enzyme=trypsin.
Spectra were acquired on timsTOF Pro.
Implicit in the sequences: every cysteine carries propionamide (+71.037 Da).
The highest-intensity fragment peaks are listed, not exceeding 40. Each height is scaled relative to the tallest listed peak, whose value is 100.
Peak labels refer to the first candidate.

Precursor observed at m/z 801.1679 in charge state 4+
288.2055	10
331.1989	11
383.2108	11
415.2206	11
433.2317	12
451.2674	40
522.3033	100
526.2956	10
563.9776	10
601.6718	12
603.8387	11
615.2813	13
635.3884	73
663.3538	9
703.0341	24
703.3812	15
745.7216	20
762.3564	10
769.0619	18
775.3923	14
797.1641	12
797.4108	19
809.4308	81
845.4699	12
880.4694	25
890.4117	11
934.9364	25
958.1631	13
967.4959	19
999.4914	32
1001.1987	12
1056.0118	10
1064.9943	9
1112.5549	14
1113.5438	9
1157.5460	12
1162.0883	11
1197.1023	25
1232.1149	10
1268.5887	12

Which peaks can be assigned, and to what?
522.3033 = y4; 809.4308 = y6; 635.3884 = y5; 451.2674 = y3; 880.4694 = y7; 1197.1023 = b22²⁺; 745.7216 = b20³⁺; 967.4959 = y8; 1112.5549 = y19²⁺; 958.1631 = y25³⁺; 1268.5887 = y11; 433.2317 = b8²⁺; 601.6718 = b16³⁺; 845.4699 = b15²⁺; 1056.0118 = y18²⁺; 526.2956 = b5; 563.9776 = b15³⁺; 288.2055 = y2; 663.3538 = b6

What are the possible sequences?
{"NSKPVHTTILNPHIHLMGDESACIAYIR": "firm"}

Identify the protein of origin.
Calcium/calmodulin-dependent protein kinase type II subunit alpha (CAMK2A, Q9UQM7), residues 406 to 433.

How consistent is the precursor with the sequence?
The error is +6.3 ppm relative to the theoretical m/z of 801.1629.